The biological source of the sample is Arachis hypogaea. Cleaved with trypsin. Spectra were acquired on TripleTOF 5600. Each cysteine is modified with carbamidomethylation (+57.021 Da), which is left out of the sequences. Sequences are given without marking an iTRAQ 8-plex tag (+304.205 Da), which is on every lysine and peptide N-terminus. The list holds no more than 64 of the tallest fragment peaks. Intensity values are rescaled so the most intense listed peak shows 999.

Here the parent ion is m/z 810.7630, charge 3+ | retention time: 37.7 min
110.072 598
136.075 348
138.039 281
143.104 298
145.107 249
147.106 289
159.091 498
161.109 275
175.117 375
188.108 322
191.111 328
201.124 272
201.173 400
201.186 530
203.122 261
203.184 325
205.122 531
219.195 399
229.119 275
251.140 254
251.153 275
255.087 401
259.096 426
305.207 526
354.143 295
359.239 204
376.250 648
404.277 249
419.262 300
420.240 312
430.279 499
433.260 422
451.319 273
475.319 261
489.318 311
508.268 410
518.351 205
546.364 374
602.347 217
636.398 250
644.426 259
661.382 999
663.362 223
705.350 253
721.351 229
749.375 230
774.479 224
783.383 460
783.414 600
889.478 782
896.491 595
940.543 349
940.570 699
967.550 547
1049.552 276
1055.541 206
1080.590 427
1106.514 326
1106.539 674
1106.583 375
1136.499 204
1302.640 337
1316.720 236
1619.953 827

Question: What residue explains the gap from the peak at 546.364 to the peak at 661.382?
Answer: The gap amounts to 115.018; the matching residue is aspartate (D) at residue mass 115.027.

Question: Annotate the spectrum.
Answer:
ion	m/z
y1 +R	175.117
y3 +AI	359.239
y4 +A	430.279
y7 +HTD	783.414
y8 +I	896.491
y9 +A	967.550
b1 +A	376.250
b3 +GL	546.364
b4 +D	661.382
b5 +L	774.479
b6 +D	889.478
b8 +CG	1106.539
a3	518.351
int(HTD)	354.143
Imm-H	110.072

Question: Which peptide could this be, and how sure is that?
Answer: AGLDLDCGPFLAIHTDAAIR
Probability correct: 99%

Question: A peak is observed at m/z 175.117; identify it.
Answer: At m/z 175.117: y1, corresponding to the last residue (R), charge 1+.

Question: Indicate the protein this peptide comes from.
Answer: Fibronectin type III-like domain-containing protein (Ahy_B04g070162, A0A444ZFA5), residues 388 to 407; number of other genes with the same peptide: 1.

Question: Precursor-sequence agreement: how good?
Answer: The theoretical m/z is 810.7633, which gives an error of -0.3 ppm.

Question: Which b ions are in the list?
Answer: b1, b3, b4, b5, b6 and b8.